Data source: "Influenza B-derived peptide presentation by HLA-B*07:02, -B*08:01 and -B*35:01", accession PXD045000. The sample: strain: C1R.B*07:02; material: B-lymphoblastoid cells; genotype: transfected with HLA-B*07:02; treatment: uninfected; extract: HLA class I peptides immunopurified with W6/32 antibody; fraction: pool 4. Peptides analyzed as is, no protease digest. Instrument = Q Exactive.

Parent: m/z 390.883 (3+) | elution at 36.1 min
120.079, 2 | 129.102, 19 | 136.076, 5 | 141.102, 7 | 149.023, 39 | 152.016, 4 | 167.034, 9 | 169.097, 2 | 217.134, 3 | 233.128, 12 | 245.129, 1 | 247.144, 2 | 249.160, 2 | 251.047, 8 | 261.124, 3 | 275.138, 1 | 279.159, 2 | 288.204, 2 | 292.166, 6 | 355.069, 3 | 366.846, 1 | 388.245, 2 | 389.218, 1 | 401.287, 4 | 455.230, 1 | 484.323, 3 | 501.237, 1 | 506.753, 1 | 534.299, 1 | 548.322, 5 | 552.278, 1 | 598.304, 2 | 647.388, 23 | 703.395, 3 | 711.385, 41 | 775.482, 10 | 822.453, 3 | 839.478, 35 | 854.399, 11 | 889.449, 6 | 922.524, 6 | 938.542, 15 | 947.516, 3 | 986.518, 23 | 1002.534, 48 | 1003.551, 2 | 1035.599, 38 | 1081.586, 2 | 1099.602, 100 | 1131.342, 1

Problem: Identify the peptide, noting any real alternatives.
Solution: APYKYM(ox)LRL
Reliability: 0.99

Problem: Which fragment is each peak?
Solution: 288.204 (y2) | 401.287 (y3) | 548.322 (y4) | 711.385 (y5) | 839.478 (y6) | 1002.534 (y7) | 1099.602 (y8) | 169.097 (b2) | 484.323 (y4-CH4SO) | 647.388 (y5-CH4SO) | 775.482 (y6-CH4SO) | 822.453 (y6-NH3) | 938.542 (y7-CH4SO) | 1035.599 (y8-CH4SO) | 141.102 (a2) | 233.128 (int(PY-CO)) | 261.124 (int(PY)) | 292.166 (int(YK)) | 389.218 (int(PYK)) | 455.230 (int(YKY)) | 552.278 (int(PYKY)) | 136.076 (immonium Y)

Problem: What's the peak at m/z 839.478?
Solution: The peak at m/z 839.478 is y6: the last 6 residues (KYMLRL), charge 1+.

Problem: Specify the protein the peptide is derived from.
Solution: Inositol 1,4,5-trisphosphate-gated calcium channel ITPR2 (ITPR2, Q14571), residues 547 to 555.

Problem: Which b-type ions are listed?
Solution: b2.